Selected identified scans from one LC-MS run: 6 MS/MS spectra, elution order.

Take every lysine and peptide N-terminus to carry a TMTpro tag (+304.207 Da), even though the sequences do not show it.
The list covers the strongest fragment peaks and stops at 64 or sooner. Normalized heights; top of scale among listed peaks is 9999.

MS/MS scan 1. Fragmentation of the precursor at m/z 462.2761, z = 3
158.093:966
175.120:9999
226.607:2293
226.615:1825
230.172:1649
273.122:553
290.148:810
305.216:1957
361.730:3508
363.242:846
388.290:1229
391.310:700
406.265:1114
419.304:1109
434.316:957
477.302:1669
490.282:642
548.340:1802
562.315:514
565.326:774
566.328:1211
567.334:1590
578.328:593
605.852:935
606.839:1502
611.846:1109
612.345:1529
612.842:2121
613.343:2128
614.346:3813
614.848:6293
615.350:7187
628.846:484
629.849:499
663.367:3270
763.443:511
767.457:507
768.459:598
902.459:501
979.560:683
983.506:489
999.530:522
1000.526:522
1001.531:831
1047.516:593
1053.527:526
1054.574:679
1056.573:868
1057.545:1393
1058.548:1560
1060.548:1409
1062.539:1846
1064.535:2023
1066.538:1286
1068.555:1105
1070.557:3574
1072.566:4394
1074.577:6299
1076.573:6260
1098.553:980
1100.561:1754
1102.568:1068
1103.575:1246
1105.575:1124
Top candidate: TAADKDR [confident, 99%]
Modifications: only the fixed ones; Chemical formula: C46[13C]14H103N13[15N]4O19; Intensity explained: 24%; Residues the ladder does not order: none
Identified fragments:
175.120,y1+
290.148,y2+
361.730,y3++
979.560,y6+
490.282,y6++
406.265,b1+
477.302,b2+
548.340,b3+
663.367,b4+
605.852,b6++
158.093,y1-NH3+
273.122,y2-NH3+
305.216,whole tag

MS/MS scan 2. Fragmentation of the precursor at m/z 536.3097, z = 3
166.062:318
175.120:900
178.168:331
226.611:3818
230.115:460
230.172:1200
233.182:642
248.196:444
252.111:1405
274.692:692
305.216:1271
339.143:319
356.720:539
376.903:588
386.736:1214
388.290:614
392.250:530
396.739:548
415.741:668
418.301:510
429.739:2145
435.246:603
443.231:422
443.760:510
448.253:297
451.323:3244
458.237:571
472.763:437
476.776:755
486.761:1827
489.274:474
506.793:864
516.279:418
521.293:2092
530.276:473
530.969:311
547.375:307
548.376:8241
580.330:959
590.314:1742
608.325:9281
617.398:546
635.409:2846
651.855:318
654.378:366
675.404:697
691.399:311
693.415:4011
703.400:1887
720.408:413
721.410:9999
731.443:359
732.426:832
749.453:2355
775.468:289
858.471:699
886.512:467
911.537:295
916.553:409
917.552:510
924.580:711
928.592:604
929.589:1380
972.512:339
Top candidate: SESIHNSPK [confident, 99%]
Modifications: only the fixed ones; Chemical formula: C57[13C]14H117N15[15N]4O22; Intensity explained: 71%; Residues the ladder does not order: none
Identified fragments:
451.323,y1+
548.376,y2+
274.692,y2++
635.409,y3+
749.453,y4+
886.512,y5+
443.760,y5++
392.250,b1+
521.293,b2+
608.325,b3+
721.410,b4+
858.471,b5+
429.739,b5++
972.512,b6+
486.761,b6++
530.276,b7++
617.398,y3-H2O+
731.443,y4-H2O+
732.426,y4-NH3+
435.246,y5-NH3++
590.314,b3-H2O+
703.400,b4-H2O+
580.330,a3+
693.415,a4+
252.111,int HN
339.143,int HNS
305.216,whole tag

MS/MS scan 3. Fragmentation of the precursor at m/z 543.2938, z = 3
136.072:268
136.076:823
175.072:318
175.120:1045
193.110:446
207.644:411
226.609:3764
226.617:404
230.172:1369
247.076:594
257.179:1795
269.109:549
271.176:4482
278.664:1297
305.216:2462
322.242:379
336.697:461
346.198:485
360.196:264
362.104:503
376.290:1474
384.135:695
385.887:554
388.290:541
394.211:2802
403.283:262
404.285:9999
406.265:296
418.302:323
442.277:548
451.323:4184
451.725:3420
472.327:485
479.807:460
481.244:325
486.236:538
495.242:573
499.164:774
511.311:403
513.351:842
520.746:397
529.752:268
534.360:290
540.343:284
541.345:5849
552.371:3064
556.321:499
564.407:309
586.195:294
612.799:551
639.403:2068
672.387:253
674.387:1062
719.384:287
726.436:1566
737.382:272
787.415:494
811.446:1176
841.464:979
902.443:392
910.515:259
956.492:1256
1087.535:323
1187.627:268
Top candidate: VHMDDSSTK [confident, 99%]
Modifications: only the fixed ones; Chemical formula: C56[13C]14H116N14[15N]4O23S; Intensity explained: 70%; Residues the ladder does not order: none
Identified fragments:
451.323,y1+
552.371,y2+
639.403,y3+
726.436,y4+
841.464,y5+
956.492,y6+
1087.535,y7+
612.799,y8++
404.285,b1+
541.345,b2+
271.176,b2++
672.387,b3+
336.697,b3++
787.415,b4+
394.211,b4++
902.443,b5+
451.725,b5++
495.242,b6++
534.360,y2-H2O+
486.236,b6-H2O++
529.752,b7-H2O++
376.290,a1+
513.351,a2+
175.072,int SS
247.076,int MD
269.109,int HM
362.104,int MDD
384.135,int HMD
499.164,int HMDD
305.216,whole tag

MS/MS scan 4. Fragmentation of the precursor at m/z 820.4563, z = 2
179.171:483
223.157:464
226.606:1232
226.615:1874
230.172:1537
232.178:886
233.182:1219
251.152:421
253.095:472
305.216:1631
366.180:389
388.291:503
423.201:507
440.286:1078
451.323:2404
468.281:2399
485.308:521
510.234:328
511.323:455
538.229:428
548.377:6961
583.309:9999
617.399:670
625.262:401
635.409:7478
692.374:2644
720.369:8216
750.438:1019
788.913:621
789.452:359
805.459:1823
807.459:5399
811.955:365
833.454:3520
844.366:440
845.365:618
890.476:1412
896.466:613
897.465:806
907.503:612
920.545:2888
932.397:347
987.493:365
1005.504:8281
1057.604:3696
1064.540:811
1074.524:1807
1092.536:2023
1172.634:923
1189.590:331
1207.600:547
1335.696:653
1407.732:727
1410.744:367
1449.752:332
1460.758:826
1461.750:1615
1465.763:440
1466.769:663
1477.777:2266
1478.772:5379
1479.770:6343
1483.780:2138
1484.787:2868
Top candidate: YDHLGDSPK [confident, 99%]
Modifications: only the fixed ones; Chemical formula: C61[13C]14H116N14[15N]4O22; Intensity explained: 67%; Residues the ladder does not order: none
Identified fragments:
451.323,y1+
548.377,y2+
635.409,y3+
750.438,y4+
807.459,y5+
920.545,y6+
1057.604,y7+
1172.634,y8+
468.281,b1+
583.309,b2+
720.369,b3+
833.454,b4+
890.476,b5+
1005.504,b6+
1092.536,b7+
1189.590,b8+
617.399,y3-H2O+
789.452,y5-H2O+
987.493,b6-H2O+
1074.524,b7-H2O+
440.286,a1+
692.374,a3+
805.459,a4+
1064.540,a7+
223.157,int HL-CO
251.152,int HL
253.095,int DH
366.180,int DHL
423.201,int DHLG
305.216,whole tag

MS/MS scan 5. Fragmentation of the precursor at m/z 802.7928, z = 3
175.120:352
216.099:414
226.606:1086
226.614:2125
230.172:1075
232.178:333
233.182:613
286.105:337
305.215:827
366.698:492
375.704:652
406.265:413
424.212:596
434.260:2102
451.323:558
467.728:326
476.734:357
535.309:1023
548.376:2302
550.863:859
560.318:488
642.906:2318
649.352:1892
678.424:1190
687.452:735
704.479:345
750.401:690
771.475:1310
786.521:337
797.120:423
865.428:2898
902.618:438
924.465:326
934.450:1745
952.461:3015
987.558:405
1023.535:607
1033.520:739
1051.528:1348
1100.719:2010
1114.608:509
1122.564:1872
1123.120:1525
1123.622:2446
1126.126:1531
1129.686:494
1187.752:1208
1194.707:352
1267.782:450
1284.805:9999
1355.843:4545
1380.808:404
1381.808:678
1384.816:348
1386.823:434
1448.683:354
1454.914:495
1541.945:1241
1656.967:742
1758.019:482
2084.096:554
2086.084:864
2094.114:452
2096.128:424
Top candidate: ETNTDSVAPSPTVVRPK [confident, 99%]
Modifications: only the fixed ones; Chemical formula: C92[13C]14H178N24[15N]4O34; Intensity explained: 72%; Residues the ladder does not order: P11-T12
Identified fragments:
451.323,y1+
548.376,y2+
704.479,y3+
902.618,y5+
1100.719,y7+
550.863,y7++
1187.752,y8+
1284.805,y9+
642.906,y9++
1355.843,y10+
678.424,y10++
1454.914,y11+
1541.945,y12+
771.475,y12++
1656.967,y13+
1758.019,y14+
434.260,b1+
535.309,b2+
649.352,b3+
750.401,b4+
865.428,b5+
952.461,b6+
1051.528,b7+
1122.564,b8+
687.452,y3-NH3+
786.521,y4-NH3+
1267.782,y9-NH3+
934.450,b6-H2O+
1033.520,b7-H2O+
406.265,a1+
924.465,a6+
1023.535,a7+
797.120,precursor-NH3+++
216.099,int TN
305.215,whole tag

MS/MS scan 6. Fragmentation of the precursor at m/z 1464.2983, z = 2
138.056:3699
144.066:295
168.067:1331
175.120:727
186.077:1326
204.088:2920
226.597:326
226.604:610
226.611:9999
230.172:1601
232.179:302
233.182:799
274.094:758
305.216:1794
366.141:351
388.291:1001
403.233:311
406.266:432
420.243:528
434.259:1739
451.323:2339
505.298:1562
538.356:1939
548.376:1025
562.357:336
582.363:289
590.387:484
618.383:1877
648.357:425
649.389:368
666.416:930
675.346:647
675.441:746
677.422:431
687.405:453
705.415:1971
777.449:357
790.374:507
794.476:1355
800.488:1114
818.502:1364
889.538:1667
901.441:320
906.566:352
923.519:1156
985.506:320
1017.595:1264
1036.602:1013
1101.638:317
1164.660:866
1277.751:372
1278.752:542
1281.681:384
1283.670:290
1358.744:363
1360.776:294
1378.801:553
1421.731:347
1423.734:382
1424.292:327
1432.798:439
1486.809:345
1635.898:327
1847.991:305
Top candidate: EALSLAQM[Oxidation]QEQTLQLEQQSK [confident, 99%]
Modifications: oxidation on M8; Chemical formula: C112[13C]14H213N29[15N]4O43S; Intensity explained: 45%; Residues the ladder does not order: M8-Q9
Identified fragments:
451.323,y1+
538.356,y2+
666.416,y3+
794.476,y4+
923.519,y5+
1036.602,y6+
1164.660,y7+
1277.751,y8+
1378.801,y9+
1635.898,y11+
434.259,b1+
505.298,b2+
618.383,b3+
705.415,b4+
818.502,b5+
889.538,b6+
1017.595,b7+
1421.731,b10+
649.389,y3-NH3+
777.449,y4-NH3+
1360.776,y9-H2O+
687.405,b4-H2O+
800.488,b5-H2O+
406.266,a1+
590.387,a3+
677.422,a4+
305.216,whole tag
1278.752,y8+ iso1

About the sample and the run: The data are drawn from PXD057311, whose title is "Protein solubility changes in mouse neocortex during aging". Species sampled: Mus musculus. Neocortex tissue fractions run on short gels, in-gel trypsin digestion, TMT 18-plex labelling, pooling, basic pH reverse phase fractionation, nano C18 LC-MS/MS (90 min gradient) in data-dependent HCD mode on an Orbitrap. Sample conditions: run type: fraction series; material: neocortex; fraction: basic pH fraction 64. enzyme=trypsin. Measured on Orbitrap Exploris 480 (HCD).